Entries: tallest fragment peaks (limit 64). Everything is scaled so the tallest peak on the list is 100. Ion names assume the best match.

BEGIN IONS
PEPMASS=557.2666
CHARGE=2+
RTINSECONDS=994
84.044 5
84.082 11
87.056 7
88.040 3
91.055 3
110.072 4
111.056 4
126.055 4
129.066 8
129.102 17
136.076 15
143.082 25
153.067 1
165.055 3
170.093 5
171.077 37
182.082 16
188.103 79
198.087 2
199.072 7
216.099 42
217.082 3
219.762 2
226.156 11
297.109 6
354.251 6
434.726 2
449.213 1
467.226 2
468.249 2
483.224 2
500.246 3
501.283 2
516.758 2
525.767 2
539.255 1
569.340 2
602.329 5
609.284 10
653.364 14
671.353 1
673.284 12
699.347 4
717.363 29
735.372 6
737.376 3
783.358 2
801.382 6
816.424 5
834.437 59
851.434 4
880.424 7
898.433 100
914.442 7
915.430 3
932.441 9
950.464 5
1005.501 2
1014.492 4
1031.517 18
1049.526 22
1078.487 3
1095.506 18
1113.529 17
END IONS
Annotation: 182.08 y1 | 297.11 y2 | 673.28 y5 | 801.38 y6 | 898.43 y7 | 500.25 y8(2+) | 216.10 b2 | 569.34 b5 | 932.44 b8 | 609.28 y5-CH4SO | 834.44 y7-CH4SO | 880.42 y7-H2O | 468.25 y8-CH4SO(2+) | 198.09 b2-H2O | 199.07 b2-NH3 | 699.35 b6-NH3 | 914.44 b8-H2O | 915.43 b8-NH3 | 87.06 a1 | 188.10 a2 | 1113.53 precursor | 217.08 int(TD) | 226.16 int(PK) | 354.25 int(PKK) | 501.28 int(PKKM[+15.9949]) | 602.33 int(PKKM[+15.9949]T) | 717.36 int(PKKM[+15.9949]TD) | 84.08 imm(K-NH3) | 88.04 imm(D) | 136.08 imm(Y)
Possible identities:
1) NTPKKM[+15.9949]TDY (confidence 99%)
Modifications: oxidation on M6
Molecular formula: C47H76N12O17S
Theoretical neutral mass: 1112.5172 Da
Precursor error: +1.3 ppm
Share of listed intensity explained: 67%
Cleavages seen: 7 of 8
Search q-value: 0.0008
Protein's organism: Homo sapiens
Stretches of unproven order: M6-T7

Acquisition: Organism: Homo sapiens. Recorded for this sample: extract: MHC class I immunoprecipitated peptides. A protease was not used on the sample before the peptides were measured. Mass spectrometer used: orbitrap.